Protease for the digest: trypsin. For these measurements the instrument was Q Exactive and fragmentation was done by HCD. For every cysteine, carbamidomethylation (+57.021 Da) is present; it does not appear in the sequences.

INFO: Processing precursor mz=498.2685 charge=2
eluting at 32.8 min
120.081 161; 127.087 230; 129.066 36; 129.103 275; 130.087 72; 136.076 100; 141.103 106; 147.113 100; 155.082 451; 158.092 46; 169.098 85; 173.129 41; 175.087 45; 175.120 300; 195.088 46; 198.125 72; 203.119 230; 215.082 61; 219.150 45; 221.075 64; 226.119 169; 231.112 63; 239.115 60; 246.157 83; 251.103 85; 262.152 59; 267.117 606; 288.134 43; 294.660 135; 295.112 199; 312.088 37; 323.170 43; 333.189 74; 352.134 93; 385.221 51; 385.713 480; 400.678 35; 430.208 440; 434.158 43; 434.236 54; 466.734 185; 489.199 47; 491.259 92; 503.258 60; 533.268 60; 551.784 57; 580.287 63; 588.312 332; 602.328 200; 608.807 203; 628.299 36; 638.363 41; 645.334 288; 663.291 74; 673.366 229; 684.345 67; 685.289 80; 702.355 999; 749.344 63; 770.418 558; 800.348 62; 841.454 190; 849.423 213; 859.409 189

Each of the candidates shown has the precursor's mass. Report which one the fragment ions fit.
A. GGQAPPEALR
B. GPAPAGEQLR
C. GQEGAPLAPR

Option B. Matched fragment ions of the b and y series: 1 for A, 9 for B and 1 for C.

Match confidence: almost certain
What each peak is: 770.418 y_7; 385.713 y_7^2+; 155.082 b_2; 175.120 y_1; 127.087 a_2; 673.366 y_6; 602.328 y_5; 841.454 y_8; 226.119 b_3; 198.125 a_3; 158.092 y_1-NH3; 323.170 b_4